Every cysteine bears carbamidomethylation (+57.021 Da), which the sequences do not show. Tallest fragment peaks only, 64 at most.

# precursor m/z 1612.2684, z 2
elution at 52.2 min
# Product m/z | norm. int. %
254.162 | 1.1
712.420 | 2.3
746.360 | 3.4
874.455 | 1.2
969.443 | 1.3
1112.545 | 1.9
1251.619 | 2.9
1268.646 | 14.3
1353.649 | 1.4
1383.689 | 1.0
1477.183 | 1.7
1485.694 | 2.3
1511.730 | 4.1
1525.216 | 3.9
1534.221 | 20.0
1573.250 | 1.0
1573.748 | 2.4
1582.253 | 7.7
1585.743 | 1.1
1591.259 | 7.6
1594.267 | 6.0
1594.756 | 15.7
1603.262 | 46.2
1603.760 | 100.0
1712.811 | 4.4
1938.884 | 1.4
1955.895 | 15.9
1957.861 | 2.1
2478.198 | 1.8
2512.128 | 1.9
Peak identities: y6 at 712.42, y12 at 1268.65, y15 +GAD at 1511.73, y24 at 2478.20, y28++ at 1485.69, y29++ +P at 1534.22, b2 +RP at 254.16, b6 at 746.36, b12 at 1353.65, b15 +VME at 1712.81, b18 +GAD at 1955.90, b24 at 2512.13, b29++ at 1525.22, y12-NH3 at 1251.62, y28-NH3++ at 1477.18, b18-NH3 at 1938.88, b18-H2O++ at 969.44, parent-H2O++ at 1603.26, parent-NH3++ at 1603.76
Rank 1: RPQYSNPPVQGEVMEGADNQGAGEQGRPVR - 90%
PTMs: none
Elemental formula: C133H211N45O47S
Theoretical neutral mass: 3222.5225 Da
Precursor error: -0.1 ppm
Matched intensity: 83%
Source protein: Y-box-binding protein 1 (YBX1, P67809)
Taxon: Homo sapiens

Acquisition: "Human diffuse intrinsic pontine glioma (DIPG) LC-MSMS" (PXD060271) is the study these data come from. The sample was sourced from Homo sapiens. Sample conditions: material: cells; extract: anti-Flag immunoprecipitation. enzyme=trypsin. Which instrument and fragmentation? Q Exactive HF and HCD.